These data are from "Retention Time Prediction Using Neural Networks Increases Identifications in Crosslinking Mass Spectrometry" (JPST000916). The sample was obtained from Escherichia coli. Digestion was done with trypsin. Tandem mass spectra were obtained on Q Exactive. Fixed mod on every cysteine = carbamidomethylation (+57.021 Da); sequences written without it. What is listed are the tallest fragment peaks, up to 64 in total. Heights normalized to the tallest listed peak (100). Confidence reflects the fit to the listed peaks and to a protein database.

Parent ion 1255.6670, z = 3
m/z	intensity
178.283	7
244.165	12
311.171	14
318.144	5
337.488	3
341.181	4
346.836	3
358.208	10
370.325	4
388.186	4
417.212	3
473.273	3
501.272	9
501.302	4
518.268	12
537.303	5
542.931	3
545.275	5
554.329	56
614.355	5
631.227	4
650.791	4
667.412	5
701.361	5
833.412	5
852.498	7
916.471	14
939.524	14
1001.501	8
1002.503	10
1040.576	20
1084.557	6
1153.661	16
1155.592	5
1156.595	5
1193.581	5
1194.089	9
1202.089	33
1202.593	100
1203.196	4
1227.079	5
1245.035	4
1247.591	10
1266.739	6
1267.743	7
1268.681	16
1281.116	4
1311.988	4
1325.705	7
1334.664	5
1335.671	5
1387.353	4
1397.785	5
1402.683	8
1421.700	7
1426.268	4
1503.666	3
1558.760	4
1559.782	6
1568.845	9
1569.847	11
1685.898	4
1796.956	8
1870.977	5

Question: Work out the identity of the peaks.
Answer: 244.165 [y2+ +PK], 358.208 [y3+ +N], 554.329 [y5+ +PV], 667.412 [y6+ +I], 852.498 [y8+ +GQ], 939.524 [y9+ +S], 1040.576 [y10+ +T], 1153.661 [y11+ +I], 1266.739 [y12+ +I], 1397.785 [y13+ +M], 1568.845 [y15+ +GN], 1796.956 [y17+ +DL], 501.302 [b5+], 916.471 [b9+], 1084.557 [b11+ +PA], 1155.592 [b12+ +A], 1268.681 [b13+ +I], 1325.705 [b14+ +G], 341.181 [y3-NH3+], 537.303 [y5-NH3+], 311.171 [int(PVN)], 318.144 [int(GPY)], 417.212 [int(GPYV)], 1156.595 [b12+ iso1], 1267.743 [y12+ iso1], 1569.847 [y15+ iso1]

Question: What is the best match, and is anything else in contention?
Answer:
#1 SKTIATENAPAAIGPYVQGVDLGNMIITSGQIPVNPK (prob. 99%)

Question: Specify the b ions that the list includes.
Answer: b5, b9, b11, b12, b13 and b14.

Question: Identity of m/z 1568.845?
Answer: m/z 1568.845 is identified as y15+, representing the last 15 residues (GNMIITSGQIPVNPK), charge 1+.

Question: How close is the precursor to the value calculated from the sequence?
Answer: The mass error is -0.7 ppm, as the calculated m/z is 1255.6679.

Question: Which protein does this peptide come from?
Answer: 2-iminobutanoate/2-iminopropanoate deaminase (ridA, P0AF93), residues 2 to 38.